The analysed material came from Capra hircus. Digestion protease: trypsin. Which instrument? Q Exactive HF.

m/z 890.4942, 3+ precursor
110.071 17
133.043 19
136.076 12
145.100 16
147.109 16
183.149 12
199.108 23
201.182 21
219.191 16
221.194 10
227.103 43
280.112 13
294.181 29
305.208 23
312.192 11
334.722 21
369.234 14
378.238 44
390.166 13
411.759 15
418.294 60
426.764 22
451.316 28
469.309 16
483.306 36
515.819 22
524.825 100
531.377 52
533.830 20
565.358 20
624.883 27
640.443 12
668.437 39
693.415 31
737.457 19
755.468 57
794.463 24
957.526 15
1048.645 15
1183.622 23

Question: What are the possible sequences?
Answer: (itraq8)-IIHSPLTIC(cam)FPEYTGANK(itraq8) (0.90)

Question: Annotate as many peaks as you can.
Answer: 524.825 = b7-H2O++, 418.294 = b1, 755.468 = b4, 531.377 = b2, 378.238 = b4++, 227.103 = int. PE, 668.437 = b3, 483.306 = b6++, 693.415 = y4, 294.181 = int. PLT-H2O, 451.316 = y1, 794.463 = y5, 1183.622 = y8, 199.108 = int. PE-CO, 426.764 = b5++, 334.722 = b3++, 533.830 = b7++, 565.358 = y2, 133.043 = Imm-C(cam), 737.457 = b4-H2O, 110.071 = Imm-H, 1048.645 = b7-H2O, 957.526 = y6, 369.234 = b4-H2O++, 390.166 = int. PEY, 640.443 = a3, 136.076 = Imm-Y, 312.192 = int. PLT

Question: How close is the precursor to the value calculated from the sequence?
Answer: Calculation gives m/z 890.4909, hence an error of +3.7 ppm.

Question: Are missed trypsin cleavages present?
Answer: The peptide contains none.

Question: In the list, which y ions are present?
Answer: y1, y2, y4, y5, y6 and y8.

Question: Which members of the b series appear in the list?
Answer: b1, b2, b3, b4, b5, b6 and b7.